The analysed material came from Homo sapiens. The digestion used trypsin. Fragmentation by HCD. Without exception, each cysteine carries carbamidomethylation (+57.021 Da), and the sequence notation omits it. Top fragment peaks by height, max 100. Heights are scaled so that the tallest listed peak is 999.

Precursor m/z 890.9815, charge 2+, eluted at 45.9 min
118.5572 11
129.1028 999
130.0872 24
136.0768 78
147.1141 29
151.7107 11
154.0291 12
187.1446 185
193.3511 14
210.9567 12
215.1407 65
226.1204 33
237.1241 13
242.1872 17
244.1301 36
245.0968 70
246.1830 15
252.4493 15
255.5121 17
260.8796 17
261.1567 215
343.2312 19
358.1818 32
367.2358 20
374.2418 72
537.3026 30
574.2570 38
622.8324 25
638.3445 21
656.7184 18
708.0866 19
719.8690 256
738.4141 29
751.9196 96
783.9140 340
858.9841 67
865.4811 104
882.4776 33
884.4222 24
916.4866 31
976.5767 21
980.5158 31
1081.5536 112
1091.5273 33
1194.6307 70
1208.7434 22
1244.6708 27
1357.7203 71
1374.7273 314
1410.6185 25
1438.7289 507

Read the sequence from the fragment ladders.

The precursor is at m/z 890.9815, its charge is 2+, and its neutral mass is 1779.948 Da.

Here is the y series, read from the C-terminus and starting from water plus a proton (19.018):
y1 147.1141: +128.0963 = K
y2 261.1567: +114.0426 = N
y3 374.2418: +113.0851 = L/I
y4 537.3026: +163.0608 = Y
y5 638.3445: +101.0419 = T
y7 865.4811: +227.1366 = a mass that would fit A + R, or L/I + N, or Q + V
y8 980.5158: +115.0347 = D
y9 1081.5536: +101.0378 = T
y10 1194.6307: +113.0771 = L/I
y12 1438.7289: +244.0982 = a mass that would fit M(+15.99) + P
Step from the last y ion to MH+: 342.23 = a gap (residues unknown)

b series, read from the N-terminus, beginning at a proton (1.007):
b2 215.1407: +214.1334 = a mass that would fit L/I + T
b3 343.2312: +128.0905 = K
b? 916.4866: +573.2554 = a gap (residues unknown)
b? 1244.6708: +328.1842 = a gap (residues unknown)

Partial sequence: [214.1334 Da]K[244.0982 Da]LTD[227.1366 Da]TYLNK. L stands for leucine or isoleucine, which have the same mass.

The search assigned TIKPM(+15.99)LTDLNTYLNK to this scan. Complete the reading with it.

- TI: calculated 214.132, observed 214.1334
- PM(+15.99): calculated 244.088, observed 244.0982
- LN: calculated 227.127, observed 227.1366
Calculated mass 1779.944 Da; observed 1779.948 Da.

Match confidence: high
Fragment annotation: 129.1028 (y1-H2O), 130.0872 (y1-NH3), 136.0768 (imm Y), 147.1141 (y1), 187.1446 (a2), 215.1407 (b2), 242.1872 (internal-IK), 244.1301 (y2-NH3), 245.0968 (internal-PM(+15.99)), 261.1567 (y2), 343.2312 (b3), 358.1818 (internal-PM(+15.99)L), 374.2418 (y3), 537.3026 (y4), 574.2570 (internal-PM(+15.99)LTD), 622.8324 (b11²⁺), 638.3445 (y5), 719.8690 (y12²⁺), 751.9196 (y13-CH4SO²⁺), 783.9140 (y13²⁺), 858.9841 (prec-CH4SO²⁺), 865.4811 (y7), 882.4776 (prec-NH3²⁺), 916.4866 (b8), 980.5158 (y8), 1081.5536 (y9), 1194.6307 (y10), 1244.6708 (b11), 1374.7273 (y12-CH4SO), 1438.7289 (y12)